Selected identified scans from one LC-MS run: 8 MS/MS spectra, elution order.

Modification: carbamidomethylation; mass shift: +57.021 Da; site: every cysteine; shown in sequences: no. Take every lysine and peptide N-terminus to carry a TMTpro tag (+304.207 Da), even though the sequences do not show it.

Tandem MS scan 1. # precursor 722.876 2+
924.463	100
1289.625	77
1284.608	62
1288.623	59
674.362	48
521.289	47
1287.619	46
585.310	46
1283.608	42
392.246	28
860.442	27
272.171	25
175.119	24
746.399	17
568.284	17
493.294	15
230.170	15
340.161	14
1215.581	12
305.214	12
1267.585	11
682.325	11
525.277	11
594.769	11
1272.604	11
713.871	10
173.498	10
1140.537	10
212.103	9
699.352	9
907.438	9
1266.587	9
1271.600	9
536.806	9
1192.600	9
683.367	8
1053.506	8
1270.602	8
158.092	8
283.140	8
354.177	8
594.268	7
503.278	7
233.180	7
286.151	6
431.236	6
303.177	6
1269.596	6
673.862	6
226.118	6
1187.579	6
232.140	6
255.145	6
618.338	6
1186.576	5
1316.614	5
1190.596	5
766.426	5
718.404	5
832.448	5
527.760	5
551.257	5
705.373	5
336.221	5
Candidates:
1. SEPQNPGGAAGR (0.99)
Ion assignments: y1+ = 175.119 | y2+ = 232.140 | y3+ = 303.177 | y5+ = 431.236 | y7+ = 585.310 | y8+ = 699.352 | y10+ = 924.463 | y11+ = 1053.506 | b1+ = 392.246 | b2+ = 521.289 | b3+ = 618.338 | b4+ = 746.399 | b5+ = 860.442 | y1-NH3+ = 158.092 | y3-NH3+ = 286.151 | y7-NH3+ = 568.284 | y8-NH3+ = 682.325 | y10-NH3+ = 907.438 | b2-H2O+ = 503.278 | a2+ = 493.294 | a4+ = 718.404 | a5+ = 832.448 | precursor-H2O++ = 713.871 | int(PGG) = 212.103 | int(PGGA) = 283.140 | int(PQN) = 340.161 | int(PGGAA) = 354.177 | int(PQNPGG) = 551.257 | tag ion = 305.214

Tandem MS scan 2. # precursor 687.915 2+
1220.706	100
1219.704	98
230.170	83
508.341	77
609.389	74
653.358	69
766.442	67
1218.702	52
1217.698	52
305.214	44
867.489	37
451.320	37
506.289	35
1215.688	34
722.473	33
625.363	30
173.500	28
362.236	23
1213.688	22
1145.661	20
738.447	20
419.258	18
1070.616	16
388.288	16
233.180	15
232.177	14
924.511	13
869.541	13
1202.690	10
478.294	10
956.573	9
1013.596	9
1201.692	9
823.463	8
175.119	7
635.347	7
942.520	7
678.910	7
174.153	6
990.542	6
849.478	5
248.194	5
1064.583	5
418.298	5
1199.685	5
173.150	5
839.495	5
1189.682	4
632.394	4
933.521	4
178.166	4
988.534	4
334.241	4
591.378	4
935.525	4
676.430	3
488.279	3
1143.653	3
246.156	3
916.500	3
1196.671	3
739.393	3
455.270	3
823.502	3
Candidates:
1. GGSFLTGK (0.99)
Ion assignments: y1+ = 451.320 | y2+ = 508.341 | y3+ = 609.389 | y4+ = 722.473 | y5+ = 869.541 | y6+ = 956.573 | y7+ = 1013.596 | b1+ = 362.236 | b2+ = 419.258 | b3+ = 506.289 | b4+ = 653.358 | b5+ = 766.442 | b6+ = 867.489 | b7+ = 924.511 | y3-H2O+ = 591.378 | b3-H2O+ = 488.279 | b4-H2O+ = 635.347 | b6-H2O+ = 849.478 | a1+ = 334.241 | a3+ = 478.294 | a4+ = 625.363 | a5+ = 738.447 | a6+ = 839.495 | precursor-H2O++ = 678.910 | tag ion = 305.214

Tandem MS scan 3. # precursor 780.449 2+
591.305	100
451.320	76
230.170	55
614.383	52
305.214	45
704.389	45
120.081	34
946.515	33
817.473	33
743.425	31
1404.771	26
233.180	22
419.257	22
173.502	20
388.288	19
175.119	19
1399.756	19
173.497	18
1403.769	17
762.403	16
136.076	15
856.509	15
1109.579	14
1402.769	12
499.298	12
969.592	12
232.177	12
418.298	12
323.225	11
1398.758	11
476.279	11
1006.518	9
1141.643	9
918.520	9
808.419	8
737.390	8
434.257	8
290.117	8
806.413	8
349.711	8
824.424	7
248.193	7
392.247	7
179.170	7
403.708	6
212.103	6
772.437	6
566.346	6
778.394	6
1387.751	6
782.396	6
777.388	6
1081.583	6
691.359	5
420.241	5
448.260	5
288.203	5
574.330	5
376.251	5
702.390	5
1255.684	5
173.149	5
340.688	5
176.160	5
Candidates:
1. NGDILEYK (0.99)
Ion assignments: y1+ = 451.320 | y2+ = 614.383 | y3+ = 743.425 | y4+ = 856.509 | y5+ = 969.592 | y7+ = 1141.643 | b1+ = 419.257 | b2+ = 476.279 | b3+ = 591.305 | b4+ = 704.389 | b5+ = 817.473 | b6+ = 946.515 | b7+ = 1109.579 | y4-NH3++ = 420.241 | a6+ = 918.520 | a7+ = 1081.583 | imm. Y = 136.076 | tag ion = 305.214

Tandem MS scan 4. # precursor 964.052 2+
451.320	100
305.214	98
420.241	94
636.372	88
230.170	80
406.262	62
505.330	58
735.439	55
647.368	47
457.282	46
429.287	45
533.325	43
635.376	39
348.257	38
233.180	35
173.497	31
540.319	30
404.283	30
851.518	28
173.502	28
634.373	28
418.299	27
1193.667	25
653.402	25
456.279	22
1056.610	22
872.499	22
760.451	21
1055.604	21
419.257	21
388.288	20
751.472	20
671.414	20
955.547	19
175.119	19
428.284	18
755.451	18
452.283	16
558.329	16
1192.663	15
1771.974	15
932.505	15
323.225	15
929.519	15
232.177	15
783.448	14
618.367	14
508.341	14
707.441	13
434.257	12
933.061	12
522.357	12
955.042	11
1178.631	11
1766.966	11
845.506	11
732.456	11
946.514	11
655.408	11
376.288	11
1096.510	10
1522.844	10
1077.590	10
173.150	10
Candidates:
1. TVMVHGFTLGEK (0.99)
Ion assignments: y1+ = 451.320 | y5+ = 851.518 | y7+ = 1055.604 | y8+ = 1192.663 | b1+ = 406.262 | b2+ = 505.330 | b3+ = 636.372 | b4+ = 735.439 | b5+ = 872.499 | b6+ = 929.519 | y4-H2O+ = 732.456 | a4+ = 707.441 | precursor-H2O++ = 955.042 | precursor-NH3++ = 955.547 | tag ion = 305.214 | y7+ 13C = 1056.610

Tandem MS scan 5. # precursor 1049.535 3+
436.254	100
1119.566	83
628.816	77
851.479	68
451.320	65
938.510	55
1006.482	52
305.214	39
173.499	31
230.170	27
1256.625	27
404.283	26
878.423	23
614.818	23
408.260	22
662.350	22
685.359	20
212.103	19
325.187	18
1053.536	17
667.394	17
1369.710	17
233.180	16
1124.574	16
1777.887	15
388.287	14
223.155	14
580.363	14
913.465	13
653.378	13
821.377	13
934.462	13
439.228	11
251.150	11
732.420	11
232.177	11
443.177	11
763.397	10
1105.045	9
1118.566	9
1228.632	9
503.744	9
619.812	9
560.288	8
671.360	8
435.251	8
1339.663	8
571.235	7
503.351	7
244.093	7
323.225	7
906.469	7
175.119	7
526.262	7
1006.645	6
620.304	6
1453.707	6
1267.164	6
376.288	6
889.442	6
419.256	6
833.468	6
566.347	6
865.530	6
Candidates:
1. MPETDQLHLPNLNSQADSPSSEK (0.99)
Ion assignments: y1+ = 451.320 | y2+ = 580.363 | y3+ = 667.394 | y5+ = 851.479 | y6+ = 938.510 | y7+ = 1053.536 | y8+ = 1124.574 | y10+ = 1339.663 | y11+ = 1453.707 | y14+ = 1777.887 | y14++ = 889.442 | b1+ = 436.254 | b3+ = 662.350 | b4+ = 763.397 | b5+ = 878.423 | b6+ = 1006.482 | b7+ = 1119.566 | b8+ = 1256.625 | b8++ = 628.816 | b9+ = 1369.710 | b9++ = 685.359 | b17++ = 1105.045 | y5-H2O+ = 833.468 | b8-H2O++ = 619.812 | b8-NH3++ = 620.304 | a1+ = 408.260 | a8+ = 1228.632 | int(PN) = 212.103 | int(LH-CO) = 223.155 | int(DQ) = 244.093 | int(LH) = 251.150 | int(LPN) = 325.187 | int(PNLN) = 439.228 | int(PETD) = 443.177 | int(PNLNS) = 526.262 | int(PETDQ) = 571.235 | tag ion = 305.214

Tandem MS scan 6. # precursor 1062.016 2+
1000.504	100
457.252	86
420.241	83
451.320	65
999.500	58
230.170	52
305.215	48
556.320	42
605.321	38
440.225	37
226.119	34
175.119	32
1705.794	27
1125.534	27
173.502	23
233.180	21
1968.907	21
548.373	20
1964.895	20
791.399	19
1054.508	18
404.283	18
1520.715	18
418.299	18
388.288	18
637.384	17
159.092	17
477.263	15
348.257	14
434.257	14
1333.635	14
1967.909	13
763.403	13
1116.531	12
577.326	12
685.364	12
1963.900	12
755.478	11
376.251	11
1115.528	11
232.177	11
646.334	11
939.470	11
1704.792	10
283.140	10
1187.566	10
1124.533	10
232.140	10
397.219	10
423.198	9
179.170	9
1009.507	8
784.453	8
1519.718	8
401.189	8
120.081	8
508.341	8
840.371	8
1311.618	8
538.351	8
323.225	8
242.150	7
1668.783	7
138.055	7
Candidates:
1. DGQWFADWQEVPQGR (0.99)
Ion assignments: y1+ = 175.119 | y2+ = 232.140 | y4+ = 457.252 | y5+ = 556.320 | y6+ = 685.364 | y8+ = 999.500 | b1+ = 420.241 | b2+ = 477.263 | b3+ = 605.321 | b4+ = 791.399 | b6+ = 1009.507 | b7+ = 1124.533 | y4-NH3+ = 440.225 | a3+ = 577.326 | a4+ = 763.403 | int(PQG) = 283.140 | imm. F = 120.081 | imm. W = 159.092 | tag ion = 305.215

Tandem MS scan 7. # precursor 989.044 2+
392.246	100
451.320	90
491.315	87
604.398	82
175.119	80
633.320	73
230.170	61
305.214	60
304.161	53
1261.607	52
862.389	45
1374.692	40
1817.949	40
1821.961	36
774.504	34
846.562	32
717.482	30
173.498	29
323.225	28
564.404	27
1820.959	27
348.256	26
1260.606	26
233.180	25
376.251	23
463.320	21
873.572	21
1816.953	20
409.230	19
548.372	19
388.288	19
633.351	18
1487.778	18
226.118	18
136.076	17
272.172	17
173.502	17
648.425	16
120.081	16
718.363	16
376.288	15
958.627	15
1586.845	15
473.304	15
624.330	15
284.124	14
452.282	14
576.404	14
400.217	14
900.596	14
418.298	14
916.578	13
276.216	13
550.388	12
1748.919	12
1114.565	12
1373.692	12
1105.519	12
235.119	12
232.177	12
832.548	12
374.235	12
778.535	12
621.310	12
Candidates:
1. SVIIGVIEGGDVTEER (0.99)
Ion assignments: y1+ = 175.119 | y2+ = 304.161 | y5+ = 633.320 | y8+ = 862.389 | y12+ = 1260.606 | y13+ = 1373.692 | b1+ = 392.246 | b2+ = 491.315 | b3+ = 604.398 | b4+ = 717.482 | b5+ = 774.504 | b6+ = 873.572 | b2-H2O+ = 473.304 | a2+ = 463.320 | a3+ = 576.404 | tag ion = 305.214

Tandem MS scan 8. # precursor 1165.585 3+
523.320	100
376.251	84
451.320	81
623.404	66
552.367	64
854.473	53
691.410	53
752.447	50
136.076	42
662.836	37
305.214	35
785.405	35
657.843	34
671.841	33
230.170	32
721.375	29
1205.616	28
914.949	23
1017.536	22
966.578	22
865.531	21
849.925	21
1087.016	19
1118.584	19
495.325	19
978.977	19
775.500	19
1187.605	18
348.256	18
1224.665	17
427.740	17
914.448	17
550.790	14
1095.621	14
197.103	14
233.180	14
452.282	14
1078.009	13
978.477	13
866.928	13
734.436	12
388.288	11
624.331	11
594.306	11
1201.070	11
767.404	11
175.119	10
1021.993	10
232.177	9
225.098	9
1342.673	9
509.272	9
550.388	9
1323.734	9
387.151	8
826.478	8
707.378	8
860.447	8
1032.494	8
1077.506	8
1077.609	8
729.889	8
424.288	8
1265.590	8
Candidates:
1. AFPAYYTSHVQEEQSEVEETIEATK (0.99)
Ion assignments: y1+ = 451.320 | y2+ = 552.367 | y3+ = 623.404 | y4+ = 752.447 | y5+ = 865.531 | y6+ = 966.578 | y7+ = 1095.621 | y8+ = 1224.665 | y9+ = 1323.734 | b1+ = 376.251 | b2+ = 523.320 | b4+ = 691.410 | b5+ = 854.473 | b6+ = 1017.536 | b7+ = 1118.584 | b8+ = 1205.616 | b9+ = 1342.673 | b9++ = 671.841 | b10++ = 721.375 | b11++ = 785.405 | b12++ = 849.925 | b13++ = 914.448 | b14++ = 978.477 | b15++ = 1021.993 | y4-H2O+ = 734.436 | y7-H2O+ = 1077.609 | b8-H2O+ = 1187.605 | b9-H2O++ = 662.836 | b16-H2O++ = 1077.506 | b16-NH3++ = 1078.009 | a1+ = 348.256 | a2+ = 495.325 | a5+ = 826.478 | int(SH-CO) = 197.103 | int(SH) = 225.098 | int(QEE) = 387.151 | imm. Y = 136.076 | tag ion = 305.214 | b13++ 13C = 914.949 | b14++ 13C = 978.977

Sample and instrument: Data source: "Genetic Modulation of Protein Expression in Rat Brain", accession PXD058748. The biological source of the sample is Rattus norvegicus. Recorded for this sample: material: whole brain. Cleaved with trypsin. Tandem mass spectra were obtained on Orbitrap Fusion by means of HCD fragmentation.